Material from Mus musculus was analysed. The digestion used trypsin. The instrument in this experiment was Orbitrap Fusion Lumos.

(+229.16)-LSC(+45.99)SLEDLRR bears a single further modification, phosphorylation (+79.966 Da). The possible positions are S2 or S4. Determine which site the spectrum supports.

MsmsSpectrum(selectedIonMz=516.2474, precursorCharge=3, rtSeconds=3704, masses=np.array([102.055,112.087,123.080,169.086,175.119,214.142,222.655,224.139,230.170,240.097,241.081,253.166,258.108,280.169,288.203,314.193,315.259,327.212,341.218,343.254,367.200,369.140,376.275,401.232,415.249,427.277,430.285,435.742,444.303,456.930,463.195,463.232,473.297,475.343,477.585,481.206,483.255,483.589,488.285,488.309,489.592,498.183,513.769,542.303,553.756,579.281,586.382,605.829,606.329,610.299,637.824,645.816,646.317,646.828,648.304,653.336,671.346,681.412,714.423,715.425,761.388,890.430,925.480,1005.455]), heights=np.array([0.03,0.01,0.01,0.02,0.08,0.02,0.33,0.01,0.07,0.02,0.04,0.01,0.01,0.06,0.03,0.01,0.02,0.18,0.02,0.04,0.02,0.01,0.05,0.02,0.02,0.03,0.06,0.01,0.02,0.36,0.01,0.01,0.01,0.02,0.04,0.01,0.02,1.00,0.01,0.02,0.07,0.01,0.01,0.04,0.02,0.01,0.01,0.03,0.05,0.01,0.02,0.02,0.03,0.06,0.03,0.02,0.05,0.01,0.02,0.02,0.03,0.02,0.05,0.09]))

The site of modification is S4; the peptide is (+229.16)-LSC(+45.99)S(+79.97)LEDLRR. For b2 at 430.285 and b3 at 579.281, S4 gives a match and placement on S2 gives none.

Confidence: 0.99
Peaks accounted for:
102.055 → imm. E
112.087 → imm. R-NH3
175.119 → y1
214.142 → y3-NH3^2+
222.655 → y3^2+
230.170 → cleaved tag
280.169 → y4^2+
314.193 → y2-NH3
315.259 → a1
343.254 → b1
401.232 → y6^2+
427.277 → y3-NH3
430.285 → b2
435.742 → y7-H3PO4^2+
444.303 → y3
483.589 → prec-H3PO4^3+
542.303 → y4-NH3
553.756 → y9-H3PO4^2+
579.281 → b3
637.824 → b9-H3PO4^2+
648.304 → b4-H3PO4
671.346 → y5-NH3
761.388 → b5-H3PO4
890.430 → b6-H3PO4
1005.455 → b7-H3PO4